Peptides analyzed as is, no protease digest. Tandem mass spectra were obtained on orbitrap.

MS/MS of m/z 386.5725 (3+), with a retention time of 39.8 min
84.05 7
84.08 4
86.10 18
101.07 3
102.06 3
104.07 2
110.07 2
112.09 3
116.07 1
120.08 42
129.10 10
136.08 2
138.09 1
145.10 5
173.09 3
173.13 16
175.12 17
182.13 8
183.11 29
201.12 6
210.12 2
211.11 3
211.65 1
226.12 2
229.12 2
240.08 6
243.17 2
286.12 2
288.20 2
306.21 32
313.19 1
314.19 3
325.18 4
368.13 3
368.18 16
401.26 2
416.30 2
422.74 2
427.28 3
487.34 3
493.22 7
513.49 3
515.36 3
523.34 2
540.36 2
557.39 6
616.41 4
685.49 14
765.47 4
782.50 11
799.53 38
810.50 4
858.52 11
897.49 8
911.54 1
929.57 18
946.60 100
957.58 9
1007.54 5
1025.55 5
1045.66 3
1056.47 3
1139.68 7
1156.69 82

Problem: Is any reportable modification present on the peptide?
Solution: None.

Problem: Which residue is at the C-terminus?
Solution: Arginine (R)

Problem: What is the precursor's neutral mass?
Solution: By the relation M = (m/z − 1.00728) × 3, M is 1156.696 Da.

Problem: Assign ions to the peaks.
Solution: Q-NH3 immonium 84.05 | K-NH3 immonium 84.08 | L/I immonium 86.10 | Q immonium 101.07 | R-NH3 immonium 112.09 | a2 173.13 | y1 175.12 | b2-H2O 183.11 | b2 201.12 | y3 416.30 | y4 515.36 | y5 616.41 | y8 858.52 | y9 957.58

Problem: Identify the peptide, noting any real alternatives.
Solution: SIVGGQTVIKR (high, 99%)

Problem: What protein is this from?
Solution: InaD-like protein (PATJ, Q8NI35), residues 1082 to 1092.